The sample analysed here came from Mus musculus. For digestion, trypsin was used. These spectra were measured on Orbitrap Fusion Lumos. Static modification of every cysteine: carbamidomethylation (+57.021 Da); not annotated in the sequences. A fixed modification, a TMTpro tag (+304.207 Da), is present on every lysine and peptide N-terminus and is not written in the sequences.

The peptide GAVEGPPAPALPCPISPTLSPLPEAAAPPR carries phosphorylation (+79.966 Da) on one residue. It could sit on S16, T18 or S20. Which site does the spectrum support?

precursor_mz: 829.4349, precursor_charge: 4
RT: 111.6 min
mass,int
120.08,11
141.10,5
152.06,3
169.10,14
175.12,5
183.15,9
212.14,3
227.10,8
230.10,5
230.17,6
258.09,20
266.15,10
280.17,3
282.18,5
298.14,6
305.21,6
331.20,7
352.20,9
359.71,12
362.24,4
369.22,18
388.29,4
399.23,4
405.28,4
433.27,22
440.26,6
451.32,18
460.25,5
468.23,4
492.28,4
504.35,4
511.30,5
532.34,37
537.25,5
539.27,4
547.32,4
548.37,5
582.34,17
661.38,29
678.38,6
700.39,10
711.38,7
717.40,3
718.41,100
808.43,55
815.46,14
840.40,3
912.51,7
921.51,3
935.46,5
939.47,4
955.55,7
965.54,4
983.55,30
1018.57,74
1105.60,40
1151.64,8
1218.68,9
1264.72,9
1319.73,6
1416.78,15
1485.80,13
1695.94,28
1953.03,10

Looking at y13+ at 1319.73 and y14+ at 1416.78, the match is with S16, not with T18. Evidence: y11+ at 1105.60, y12+ at 1218.68 and y14+ at 1416.78. Fits S16. Does not fit S20. The modified site is S16, giving GAVEGPPAPALPCPIS(ph)PTLSPLPEAAAPPR.

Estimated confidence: confident, 99%
Peak identities: y1+ (175.12) | y3+ (369.22) | y4+ (440.26) | y5+ (511.30) | y6+ (582.34) | y7+ (711.38) | y8+ (808.43) | y9+ (921.51) | y10+ (1018.57) | y11+ (1105.60) | y12+ (1218.68) | y13+ (1319.73) | y14+ (1416.78) | b1+ (362.24) | b2+ (433.27) | b3+ (532.34) | b4+ (661.38) | b5+ (718.41) | b6+ (815.46) | b7+ (912.51) | b8+ (983.55) | b10+ (1151.64) | b11+ (1264.72) | y3-NH3+ (352.20) | y15-H3PO4+ (1485.80) | y17-H3PO4+ (1695.94) | y19-H3PO4+ (1953.03) | b5-H2O+ (700.39) | b8-H2O+ (965.54) | a2+ (405.28) | a3+ (504.35) | a8+ (955.55) | internal PA-CO (141.10) | internal PA (169.10) | internal PE (227.10) | internal PC-CO (230.10) | internal PC (258.09) | internal PPA (266.15) | internal PAL (282.18) | internal PEA (298.14) | internal PTLS (399.23) | internal LPCP (468.23) | internal PALPC (539.27) | internal PPAPAL (547.32) | cleaved tag (305.21)